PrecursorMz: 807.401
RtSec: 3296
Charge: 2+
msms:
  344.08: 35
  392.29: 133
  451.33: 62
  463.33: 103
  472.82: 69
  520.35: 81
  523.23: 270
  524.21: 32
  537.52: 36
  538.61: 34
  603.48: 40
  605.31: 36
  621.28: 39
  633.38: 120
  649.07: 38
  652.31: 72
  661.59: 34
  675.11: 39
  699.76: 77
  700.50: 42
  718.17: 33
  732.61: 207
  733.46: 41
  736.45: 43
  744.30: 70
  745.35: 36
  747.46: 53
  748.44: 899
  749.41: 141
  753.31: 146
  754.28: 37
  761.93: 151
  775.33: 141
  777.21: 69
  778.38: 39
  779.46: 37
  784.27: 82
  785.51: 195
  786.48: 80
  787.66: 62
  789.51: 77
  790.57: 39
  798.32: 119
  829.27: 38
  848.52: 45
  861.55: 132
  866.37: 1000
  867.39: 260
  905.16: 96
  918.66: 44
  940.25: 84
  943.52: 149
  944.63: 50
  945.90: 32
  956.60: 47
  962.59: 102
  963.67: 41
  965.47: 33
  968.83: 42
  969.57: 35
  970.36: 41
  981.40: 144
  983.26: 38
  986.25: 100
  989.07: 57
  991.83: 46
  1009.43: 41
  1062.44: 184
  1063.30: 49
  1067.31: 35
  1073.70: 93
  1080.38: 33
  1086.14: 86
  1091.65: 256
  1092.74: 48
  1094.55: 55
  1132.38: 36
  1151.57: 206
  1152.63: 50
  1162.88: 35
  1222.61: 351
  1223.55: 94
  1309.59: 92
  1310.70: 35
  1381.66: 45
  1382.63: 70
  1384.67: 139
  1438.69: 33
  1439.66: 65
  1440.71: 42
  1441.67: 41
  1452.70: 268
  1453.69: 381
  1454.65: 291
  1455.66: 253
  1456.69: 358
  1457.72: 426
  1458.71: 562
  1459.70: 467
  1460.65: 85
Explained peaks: [(392.29, "b1"), (463.33, "b2"), (520.35, "b3"), (523.23, "y4"), (524.21, "y4 isotope"), (605.31, "a4"), (633.38, "b4"), (652.31, "y5"), (748.44, "b5"), (749.41, "b5 isotope"), (753.31, "y6"), (754.28, "y6 isotope"), (798.32, "precursor-H2O++"), (861.55, "b6"), (866.37, "y7"), (867.39, "y7 isotope"), (962.59, "b7"), (963.67, "b7 isotope"), (981.40, "y8"), (1091.65, "b8"), (1092.74, "b8 isotope"), (1094.55, "y9"), (1151.57, "y10"), (1152.63, "y10 isotope"), (1222.61, "y11"), (1223.55, "y11 isotope"), (1382.63, "b10"), (1439.66, "b11"), (1440.71, "b11 isotope")]
ID: [TMTpro]-SAGLDLTEMC[Carbamidomethyl]GR (high, 99%)
Formula: C59[13C]7H113N17[15N]2O23S2
Cleavages seen: 10 of 11
From protein: Enoyl-CoA delta isomerase 1, mitochondrial (ECI1, P42126)
Protein's organism: Homo sapiens
Precursor neutral mass: 1612.787 Da
Cleavage: one end was not made by the enzyme
Stretches of unproven order: M9-C10

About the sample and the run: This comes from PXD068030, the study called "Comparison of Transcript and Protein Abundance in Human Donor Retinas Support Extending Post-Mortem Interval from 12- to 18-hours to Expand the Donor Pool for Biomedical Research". Origin (species): Homo sapiens. Sample conditions: material: retina (macular punch inferior to fovea); mixed in multiplex: post-mortem interval 12 h and 18 h, 7 donors; fraction: high pH fraction 21% acetonitrile. Cleavage enzyme: trypsin. These are CID spectra acquired on Orbitrap Eclipse. The fragment scans are low resolution (about ±0.5 m/z).